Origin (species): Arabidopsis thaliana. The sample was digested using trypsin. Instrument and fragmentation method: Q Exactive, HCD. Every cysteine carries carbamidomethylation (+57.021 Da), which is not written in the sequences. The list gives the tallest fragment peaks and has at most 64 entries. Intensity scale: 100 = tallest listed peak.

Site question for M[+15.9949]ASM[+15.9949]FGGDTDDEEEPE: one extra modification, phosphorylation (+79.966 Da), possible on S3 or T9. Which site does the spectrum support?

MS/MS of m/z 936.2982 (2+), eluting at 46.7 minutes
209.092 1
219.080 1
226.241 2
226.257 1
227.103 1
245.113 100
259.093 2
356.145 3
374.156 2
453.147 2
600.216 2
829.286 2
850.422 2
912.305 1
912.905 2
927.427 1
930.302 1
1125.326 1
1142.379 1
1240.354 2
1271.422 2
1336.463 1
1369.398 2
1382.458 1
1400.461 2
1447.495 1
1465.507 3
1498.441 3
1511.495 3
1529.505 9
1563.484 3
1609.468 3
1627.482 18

With the modification on T9 there is a fit to b4 at 453.147, b5 at 600.216 and b8 at 829.286; with it on S3 there is not. The modification resides on T9; written in full, M[+15.9949]ASM[+15.9949]FGGDT[+79.9663]DDEEEPE.

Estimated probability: 99%
Interpreted peaks: {"245.11": "y2", "374.16": "y3", "219.08": "b2", "453.15": "b4", "600.22": "b5", "829.29": "b8", "1125.33": "b10", "1240.35": "b11", "1369.40": "b12", "1498.44": "b13", "1627.48": "b14", "227.10": "y2-H2O", "356.15": "y3-H2O", "1142.38": "b11-H3PO4", "1271.42": "b12-H3PO4", "1400.46": "b13-H3PO4", "1529.51": "b14-H3PO4", "1563.48": "b14-CH4SO", "1609.47": "b14-H2O", "259.09": "EE internal"}